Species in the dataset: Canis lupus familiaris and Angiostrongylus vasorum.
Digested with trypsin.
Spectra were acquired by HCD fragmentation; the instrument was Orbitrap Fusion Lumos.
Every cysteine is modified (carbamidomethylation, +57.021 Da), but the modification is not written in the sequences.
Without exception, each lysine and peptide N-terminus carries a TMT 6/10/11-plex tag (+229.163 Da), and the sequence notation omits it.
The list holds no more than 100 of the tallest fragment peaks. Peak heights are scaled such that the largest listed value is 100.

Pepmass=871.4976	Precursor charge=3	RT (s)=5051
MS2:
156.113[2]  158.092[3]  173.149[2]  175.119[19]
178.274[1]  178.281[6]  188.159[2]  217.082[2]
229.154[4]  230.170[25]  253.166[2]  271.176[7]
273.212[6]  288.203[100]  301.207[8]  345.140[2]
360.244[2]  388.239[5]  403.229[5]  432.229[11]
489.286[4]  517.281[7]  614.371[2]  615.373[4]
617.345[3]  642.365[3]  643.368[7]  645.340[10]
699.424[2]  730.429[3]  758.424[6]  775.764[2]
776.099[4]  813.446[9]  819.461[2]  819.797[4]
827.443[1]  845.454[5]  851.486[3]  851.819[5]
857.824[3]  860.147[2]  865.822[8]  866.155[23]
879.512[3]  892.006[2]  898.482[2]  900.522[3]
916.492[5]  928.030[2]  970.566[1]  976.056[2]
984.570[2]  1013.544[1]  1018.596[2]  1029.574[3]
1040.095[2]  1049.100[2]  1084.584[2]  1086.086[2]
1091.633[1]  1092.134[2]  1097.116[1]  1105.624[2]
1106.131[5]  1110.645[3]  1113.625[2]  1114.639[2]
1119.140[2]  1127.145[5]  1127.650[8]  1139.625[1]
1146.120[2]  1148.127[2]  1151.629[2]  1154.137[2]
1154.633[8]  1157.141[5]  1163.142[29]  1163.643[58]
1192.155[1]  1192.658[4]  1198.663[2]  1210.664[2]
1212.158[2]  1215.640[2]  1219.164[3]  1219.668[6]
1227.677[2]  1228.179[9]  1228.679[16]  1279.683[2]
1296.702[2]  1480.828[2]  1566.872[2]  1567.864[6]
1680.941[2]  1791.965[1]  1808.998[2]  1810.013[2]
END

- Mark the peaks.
  158.09: y1-NH3, 175.12: y1, 217.08: int. SE, 230.17: tag ion, 271.18: y2-NH3, 273.21: a1, 288.20: y2, 301.21: b1, 345.14: int. SEQ, 360.24: a2, 388.24: b2, 403.23: y3, 489.29: a3, 517.28: b3, 617.35: a4, 645.34: b4, 699.42: y10++, 730.43: a5, 758.42: b5, 813.45: y7, 827.44: b6-H2O, 845.45: b6, 865.82: p-NH3+++, 866.16: p-NH3+++ iso1, 892.01: b13-NH3++, 898.48: b7-H2O, 900.52: b13++, 916.49: b7, 928.03: y15++, 976.06: b15-NH3++, 984.57: b15++, 1029.57: b8, 1040.10: y17-NH3++, 1097.12: b17-NH3++, 1105.62: b17++, 1106.13: b17++ iso1, 1148.13: y19-NH3++, 1154.14: b18-H2O++, 1154.63: b18-NH3++, 1163.14: b18++, 1163.64: b18++ iso1, 1215.64: b10, 1566.87: y12-NH3

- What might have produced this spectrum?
  ASEQLSALGEKARPALEDLR (0.99)

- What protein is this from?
  Apolipoprotein A-I (APOA1, P02648, Canis lupus), residues 219 to 238.